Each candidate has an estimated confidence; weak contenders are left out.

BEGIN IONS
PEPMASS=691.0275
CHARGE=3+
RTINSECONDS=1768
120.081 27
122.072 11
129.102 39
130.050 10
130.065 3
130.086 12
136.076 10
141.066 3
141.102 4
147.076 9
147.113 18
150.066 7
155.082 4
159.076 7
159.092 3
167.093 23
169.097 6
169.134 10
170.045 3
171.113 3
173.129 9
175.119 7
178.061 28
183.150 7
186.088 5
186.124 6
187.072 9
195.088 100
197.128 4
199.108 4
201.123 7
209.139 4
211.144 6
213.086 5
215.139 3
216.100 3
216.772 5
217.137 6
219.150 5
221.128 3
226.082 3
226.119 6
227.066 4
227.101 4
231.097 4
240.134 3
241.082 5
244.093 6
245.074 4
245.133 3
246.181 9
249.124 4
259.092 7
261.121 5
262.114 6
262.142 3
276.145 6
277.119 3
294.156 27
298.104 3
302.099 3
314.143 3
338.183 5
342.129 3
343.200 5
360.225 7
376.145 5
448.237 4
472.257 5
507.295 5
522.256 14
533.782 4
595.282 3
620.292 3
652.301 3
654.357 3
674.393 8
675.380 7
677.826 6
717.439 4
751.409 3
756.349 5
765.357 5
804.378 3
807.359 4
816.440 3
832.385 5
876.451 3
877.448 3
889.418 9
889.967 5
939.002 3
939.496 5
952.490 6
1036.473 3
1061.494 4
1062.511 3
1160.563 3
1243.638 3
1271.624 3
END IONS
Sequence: GHVFEENQRVGTPLFNVK, probability 90%
Calculated mass: 2070.0647 Da
Share of listed intensity explained: 41%
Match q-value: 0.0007
Protein match: Elongation factor 2 (AA0117_g10212, A0A177DKK1)
Position in protein: 752-769
Neutral mass: 2070.061 Da
Identified fragments:
- imm F, 120.081
- y_1-18, 129.102
- y_1-17, 130.086
- y_1, 147.113
- a_2, 167.093
- b_2, 195.088
- y_2, 246.181
- b_3-18, 276.145
- b_3, 294.156
- y_3-17, 343.200
- y_3, 360.225
- int. PLFN, 472.257
- y_4, 507.295
- b_12^2, 677.826
- y_6, 717.439
- y_13^2, 751.409
- y_16^2, 939.002
- y_16^2+i, 939.496

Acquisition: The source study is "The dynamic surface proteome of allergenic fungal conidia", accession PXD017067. Sample conditions: organism: Alternaria alternata; material: resting conidia. Digestion was done with trypsin. The data come from Q Exactive.